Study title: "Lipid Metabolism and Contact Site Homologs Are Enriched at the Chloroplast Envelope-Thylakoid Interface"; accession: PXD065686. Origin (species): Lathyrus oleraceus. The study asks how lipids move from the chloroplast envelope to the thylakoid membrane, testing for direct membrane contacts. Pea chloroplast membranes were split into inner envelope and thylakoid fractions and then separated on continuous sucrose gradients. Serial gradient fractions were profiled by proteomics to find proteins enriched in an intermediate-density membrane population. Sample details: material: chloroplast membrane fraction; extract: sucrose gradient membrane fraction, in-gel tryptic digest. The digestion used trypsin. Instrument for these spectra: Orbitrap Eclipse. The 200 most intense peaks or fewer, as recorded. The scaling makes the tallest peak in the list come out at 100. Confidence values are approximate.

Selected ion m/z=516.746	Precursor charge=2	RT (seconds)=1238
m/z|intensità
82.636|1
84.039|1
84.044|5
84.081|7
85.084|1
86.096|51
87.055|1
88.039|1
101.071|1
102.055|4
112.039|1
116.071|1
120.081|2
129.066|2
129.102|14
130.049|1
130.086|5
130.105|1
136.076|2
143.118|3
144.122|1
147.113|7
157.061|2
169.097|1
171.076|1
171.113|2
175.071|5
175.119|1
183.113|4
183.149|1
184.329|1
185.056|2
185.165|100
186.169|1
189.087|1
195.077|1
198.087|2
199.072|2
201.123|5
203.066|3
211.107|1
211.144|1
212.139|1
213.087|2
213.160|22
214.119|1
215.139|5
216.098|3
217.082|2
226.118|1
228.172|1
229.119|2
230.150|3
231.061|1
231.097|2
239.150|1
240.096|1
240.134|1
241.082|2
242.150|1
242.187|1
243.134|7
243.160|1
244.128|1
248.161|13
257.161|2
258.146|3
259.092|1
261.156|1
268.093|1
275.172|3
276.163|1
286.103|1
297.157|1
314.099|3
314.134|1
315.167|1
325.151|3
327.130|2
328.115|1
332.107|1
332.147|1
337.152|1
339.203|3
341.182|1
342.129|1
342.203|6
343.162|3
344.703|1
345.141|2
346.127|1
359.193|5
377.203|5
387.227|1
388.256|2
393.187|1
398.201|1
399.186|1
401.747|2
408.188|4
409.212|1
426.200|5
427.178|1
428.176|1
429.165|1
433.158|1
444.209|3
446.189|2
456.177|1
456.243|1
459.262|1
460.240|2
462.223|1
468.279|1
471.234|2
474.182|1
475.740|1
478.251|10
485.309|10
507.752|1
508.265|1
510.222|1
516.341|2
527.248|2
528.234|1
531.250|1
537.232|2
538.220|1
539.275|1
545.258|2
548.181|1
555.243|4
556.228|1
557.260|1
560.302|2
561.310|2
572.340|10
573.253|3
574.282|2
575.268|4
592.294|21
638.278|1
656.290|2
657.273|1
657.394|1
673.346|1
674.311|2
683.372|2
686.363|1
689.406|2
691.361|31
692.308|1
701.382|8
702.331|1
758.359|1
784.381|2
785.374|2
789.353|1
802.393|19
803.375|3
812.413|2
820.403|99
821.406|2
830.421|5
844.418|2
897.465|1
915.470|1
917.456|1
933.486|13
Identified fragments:
y1: 147.113
y2: 275.172
y3: 388.256
y4: 485.309
y4++: 243.160
y5: 572.340
y6: 701.382
y7: 830.421
y8: 917.456
b2: 203.066
b3: 332.107
b5: 548.181
y1-H2O: 129.102
y1-NH3: 130.086
y2-H2O: 257.161
y2-NH3: 258.146
y4-NH3: 468.279
y6-H2O: 683.372
y7-H2O: 812.413
b2-H2O: 185.056
b3-H2O: 314.099
a1: 88.039
a2: 175.071
immonium E-H2O: 84.044
immonium K-NH3: 84.081
immonium L/I: 86.096
immonium Q: 101.071
immonium E: 102.055
immonium K-NH3 M+1: 85.084
y1-H2O M+1: 130.105
Best candidate: N[Deamidated]SEESPLQK
Confidence: near certain
Monoisotopic mass: 1031.4771 Da; Explained intensity: 23%; Cleavages seen: 8 of 8; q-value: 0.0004; Protein's organism: Pisum sativum